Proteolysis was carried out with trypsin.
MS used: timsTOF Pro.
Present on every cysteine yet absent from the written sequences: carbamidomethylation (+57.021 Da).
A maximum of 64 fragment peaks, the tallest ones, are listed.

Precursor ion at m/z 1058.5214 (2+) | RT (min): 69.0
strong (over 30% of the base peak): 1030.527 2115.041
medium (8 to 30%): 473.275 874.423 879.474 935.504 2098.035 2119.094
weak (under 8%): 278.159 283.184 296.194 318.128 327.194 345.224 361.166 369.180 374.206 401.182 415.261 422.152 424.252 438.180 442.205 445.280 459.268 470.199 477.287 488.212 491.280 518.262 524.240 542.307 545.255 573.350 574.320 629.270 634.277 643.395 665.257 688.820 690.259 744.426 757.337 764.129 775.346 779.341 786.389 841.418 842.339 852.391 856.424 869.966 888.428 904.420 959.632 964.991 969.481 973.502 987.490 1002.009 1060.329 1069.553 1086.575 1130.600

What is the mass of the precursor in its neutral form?
In daltons, 2115.028, from (m/z − 1.00728) × 2.

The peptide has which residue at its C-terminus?
The residue is arginine (R).

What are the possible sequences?
1) VAGMWESLLVGDNTALNGIR (confidence 90%)

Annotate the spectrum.
345.22 = y3+, 459.27 = y4+, 545.26 = b5+, 643.40 = y6+, 744.43 = y7+, 874.42 = b8+, 879.47 = y16++, 964.99 = y18-NH3++, 969.48 = b9-H2O+, 973.50 = y9+, 987.49 = b9+, 1030.53 = y10+, 1086.58 = b10+

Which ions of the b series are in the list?
b5, b8, b9 and b10.

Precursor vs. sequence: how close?
Since the calculated m/z is 1058.5464, the error works out to -23.6 ppm.

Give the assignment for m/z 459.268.
m/z: 459.268 | Ion: y4+ | Description: the last 4 residues (NGIR), charge 1+